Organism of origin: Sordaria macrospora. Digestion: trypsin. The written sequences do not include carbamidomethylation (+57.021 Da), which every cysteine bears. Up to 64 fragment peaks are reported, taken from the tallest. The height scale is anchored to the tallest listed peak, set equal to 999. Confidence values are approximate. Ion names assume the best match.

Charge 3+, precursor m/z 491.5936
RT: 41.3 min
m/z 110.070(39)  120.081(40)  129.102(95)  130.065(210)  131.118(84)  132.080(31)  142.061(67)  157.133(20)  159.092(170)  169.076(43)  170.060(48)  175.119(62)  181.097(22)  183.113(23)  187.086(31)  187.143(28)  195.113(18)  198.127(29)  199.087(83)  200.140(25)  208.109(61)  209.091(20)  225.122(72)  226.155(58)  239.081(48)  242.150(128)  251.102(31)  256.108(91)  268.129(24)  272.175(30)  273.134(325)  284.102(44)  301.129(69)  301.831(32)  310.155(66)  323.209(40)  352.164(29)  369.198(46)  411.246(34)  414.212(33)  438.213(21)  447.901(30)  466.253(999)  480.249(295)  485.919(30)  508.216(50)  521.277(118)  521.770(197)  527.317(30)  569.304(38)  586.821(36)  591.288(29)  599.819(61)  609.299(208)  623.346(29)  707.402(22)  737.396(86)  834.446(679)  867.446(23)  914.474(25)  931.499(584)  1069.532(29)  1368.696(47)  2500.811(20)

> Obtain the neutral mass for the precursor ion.
M = (m/z − 1.00728) × 3 = 1471.759 Da.

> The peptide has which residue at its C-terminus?
Arginine, written R.

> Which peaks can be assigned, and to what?
175.119 -> y1 +R; 609.299 -> y5; 737.396 -> y6 +K; 369.198 -> y6^2; 834.446 -> y7 +P; 931.499 -> y8 +P; 466.253 -> y8^2; 586.821 -> y10^2 +LQ; 301.129 -> b2 +NW; 414.212 -> b3 +L; 591.288 -> y5-H2O; 914.474 -> y8-NH3; 521.277 -> y9-H2O^2; 521.770 -> y9-NH3^2; 284.102 -> b2-NH3; 273.134 -> a2; 485.919 -> p-NH3^3; 195.113 -> internal PP; 226.155 -> internal PK; 242.150 -> internal LQ; 323.209 -> internal PPK; 120.081 -> immonium F; 159.092 -> immonium W

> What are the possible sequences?
1. NWLQPPKEGFTR, probability 0.95